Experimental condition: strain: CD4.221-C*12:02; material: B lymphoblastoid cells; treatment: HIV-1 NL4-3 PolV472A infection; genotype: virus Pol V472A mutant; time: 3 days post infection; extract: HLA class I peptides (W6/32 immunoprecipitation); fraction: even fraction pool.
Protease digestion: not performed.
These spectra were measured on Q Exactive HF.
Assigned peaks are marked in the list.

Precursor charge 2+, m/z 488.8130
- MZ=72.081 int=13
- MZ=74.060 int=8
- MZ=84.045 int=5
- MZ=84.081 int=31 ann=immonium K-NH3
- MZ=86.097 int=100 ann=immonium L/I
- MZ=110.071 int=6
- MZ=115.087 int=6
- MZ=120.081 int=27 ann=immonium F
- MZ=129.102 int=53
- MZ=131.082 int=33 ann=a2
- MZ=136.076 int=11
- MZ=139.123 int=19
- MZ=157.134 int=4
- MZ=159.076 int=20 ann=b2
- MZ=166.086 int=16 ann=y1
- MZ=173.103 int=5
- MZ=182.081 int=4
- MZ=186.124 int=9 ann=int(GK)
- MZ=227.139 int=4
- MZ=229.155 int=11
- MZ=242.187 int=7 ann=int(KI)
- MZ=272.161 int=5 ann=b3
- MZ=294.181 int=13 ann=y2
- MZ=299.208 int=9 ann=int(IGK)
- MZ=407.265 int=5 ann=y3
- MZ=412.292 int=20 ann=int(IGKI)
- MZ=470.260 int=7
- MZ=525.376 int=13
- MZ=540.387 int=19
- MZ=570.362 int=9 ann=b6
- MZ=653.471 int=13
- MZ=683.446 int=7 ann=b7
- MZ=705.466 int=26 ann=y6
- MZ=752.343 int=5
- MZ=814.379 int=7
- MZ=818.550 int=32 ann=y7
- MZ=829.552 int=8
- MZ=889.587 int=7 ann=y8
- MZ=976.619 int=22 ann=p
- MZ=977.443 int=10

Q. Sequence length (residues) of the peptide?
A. 9 residues in total.

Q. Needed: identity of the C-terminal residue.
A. F (phenylalanine).

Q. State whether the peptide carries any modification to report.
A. No modification to report.

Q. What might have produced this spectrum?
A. SAIGKILKF
Est. probability: 99%

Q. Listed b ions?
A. b2, b3, b6 and b7.

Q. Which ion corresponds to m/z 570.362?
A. The signal at m/z 570.362 corresponds to b6, namely the first 6 residues (SAIGKI), charge 1+.